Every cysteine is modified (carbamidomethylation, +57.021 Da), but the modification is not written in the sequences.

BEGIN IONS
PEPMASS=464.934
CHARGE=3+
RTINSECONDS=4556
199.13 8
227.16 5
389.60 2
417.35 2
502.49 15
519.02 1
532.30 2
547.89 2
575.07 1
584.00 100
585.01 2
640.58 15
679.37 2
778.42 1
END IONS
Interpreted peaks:
y9(2+) 584.00
y8(2+) 502.49
y10(2+) 640.58
a2 199.13
b2 227.16
y5 679.37
y4 532.30
y6 778.42
Proposed peptide: LLYPKVFVREE (almost certain, 99%)
Formula: C67H105N15O17 | Theoretical neutral mass: 1391.7813 Da | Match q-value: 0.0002 | Source protein: Polyadenylate-binding protein, cytoplasmic and nuclear (pab1, P31209) | Protein positions: 592-602 | Protein's organism: Schizosaccharomyces pombe | Measured neutral mass: 1391.780 Da | Order taken from the database: P4-K5, V8-E11

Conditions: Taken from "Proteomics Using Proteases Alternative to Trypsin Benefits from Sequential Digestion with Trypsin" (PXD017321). The sample material stems from Schizosaccharomyces pombe OY26. Sample details: strain: oy26; material: whole cell lysate; extract: in-gel digest with GluC. Proteins were proteolysed with Glu-C. Which instrument and fragmentation? LTQ Orbitrap Elite and CID. Fragments were measured at unit resolution, so match them within 0.5 m/z.